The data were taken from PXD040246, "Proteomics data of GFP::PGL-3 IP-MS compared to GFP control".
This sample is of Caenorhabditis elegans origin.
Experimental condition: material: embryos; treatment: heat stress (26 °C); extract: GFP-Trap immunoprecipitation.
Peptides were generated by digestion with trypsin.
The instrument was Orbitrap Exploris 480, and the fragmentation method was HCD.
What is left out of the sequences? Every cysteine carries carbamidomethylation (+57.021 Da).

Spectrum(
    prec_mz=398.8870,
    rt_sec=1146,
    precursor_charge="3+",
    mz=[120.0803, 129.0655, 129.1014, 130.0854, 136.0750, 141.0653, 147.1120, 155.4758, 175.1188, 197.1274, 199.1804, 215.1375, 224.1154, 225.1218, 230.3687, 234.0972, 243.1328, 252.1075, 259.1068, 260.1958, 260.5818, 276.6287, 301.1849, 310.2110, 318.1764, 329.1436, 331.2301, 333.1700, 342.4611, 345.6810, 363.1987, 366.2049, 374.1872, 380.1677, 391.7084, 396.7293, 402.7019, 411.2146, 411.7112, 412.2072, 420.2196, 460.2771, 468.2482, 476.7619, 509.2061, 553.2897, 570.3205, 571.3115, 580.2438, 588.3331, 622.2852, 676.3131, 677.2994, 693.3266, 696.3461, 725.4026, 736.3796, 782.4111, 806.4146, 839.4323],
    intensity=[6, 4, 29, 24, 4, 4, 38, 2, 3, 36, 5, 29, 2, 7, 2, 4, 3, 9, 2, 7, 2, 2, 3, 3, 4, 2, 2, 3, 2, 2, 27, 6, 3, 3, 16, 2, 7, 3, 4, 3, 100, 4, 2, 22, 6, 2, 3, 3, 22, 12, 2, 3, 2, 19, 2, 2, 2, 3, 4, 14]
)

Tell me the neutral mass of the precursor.
M = (m/z − 1.00728) × 3 = 1193.639 Da.

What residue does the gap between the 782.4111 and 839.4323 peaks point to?
That is a gap of 57.0212, so it matches glycine (G) (residue mass 57.0215).

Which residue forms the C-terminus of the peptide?
It is lysine (K).

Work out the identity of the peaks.
y8^2 (420.2196) | y1 (147.1120) | y1-H2O (129.1014) | a2 (215.1375) | y6^2 (363.1987) | y1-NH3 (130.0854) | y9^2 (476.7619) | y7^2 (391.7084) | y8 (839.4323) | y5 (588.3331) | int(GGH) (252.1075) | b2-H2O (225.1218) | y2 (260.1958) | y4 (460.2771) | y9^3 (318.1764) | y8-NH3^2 (411.7112) | int(GGHQ) (380.1677) | b2 (243.1328) | y5-NH3 (571.3115) | y7 (782.4111) | y8-H2O^2 (411.2146) | y5-H2O (570.3205) | y3 (331.2301) | int(QEA) (329.1436) | y9-NH3^2 (468.2482)

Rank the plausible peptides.
ELIGGHQEAIK
Estimated probability: 99%